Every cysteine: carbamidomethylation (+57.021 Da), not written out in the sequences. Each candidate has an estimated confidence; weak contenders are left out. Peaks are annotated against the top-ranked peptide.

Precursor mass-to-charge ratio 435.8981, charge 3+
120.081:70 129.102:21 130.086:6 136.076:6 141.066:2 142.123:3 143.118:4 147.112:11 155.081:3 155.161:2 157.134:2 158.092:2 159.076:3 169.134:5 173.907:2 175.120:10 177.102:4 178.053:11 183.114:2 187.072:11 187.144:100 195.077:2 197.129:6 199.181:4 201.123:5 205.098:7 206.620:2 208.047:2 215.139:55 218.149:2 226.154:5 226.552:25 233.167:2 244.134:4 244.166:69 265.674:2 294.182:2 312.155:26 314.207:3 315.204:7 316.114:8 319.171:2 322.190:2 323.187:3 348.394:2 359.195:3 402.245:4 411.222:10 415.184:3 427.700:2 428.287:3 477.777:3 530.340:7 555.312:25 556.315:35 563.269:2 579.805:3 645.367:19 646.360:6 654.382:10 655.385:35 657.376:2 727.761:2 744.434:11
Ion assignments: {"175.120": "y(1) +R", "402.245": "y(3) +NI", "530.340": "y(4) +K", "265.674": "y(4)^2", "645.367": "y(5) +N(+0.98)", "323.187": "y(5)^2", "744.434": "y(6) +V", "579.805": "y(10)^2", "205.098": "b(2) +FG", "158.092": "y(1)-NH3", "477.777": "y(8)-H2O^2", "177.102": "a(2)", "316.114": "internal-GEE", "415.184": "internal-GEEV", "120.081": "immonium F"}
Putative peptide: FGEEVVN(+0.98)KNIR 90%
Modified residues: deamidation on N7
Precursor error: +0.0 ppm
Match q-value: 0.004
From protein: Pyruvate synthase (CBS1_03525, A0ABX5QQZ5)
Position in protein: 168-178
Protein's organism: Fervidobacterium changbaicum
Order not shown by the fragments: E3-V5, N9-I10

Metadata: The origin of the sample is Fervidobacterium changbaicum. The sample: strain: CBS-1; genome: CP026721. Proteins were subjected to digestion with trypsin. Instrument = Orbitrap Exploris 480.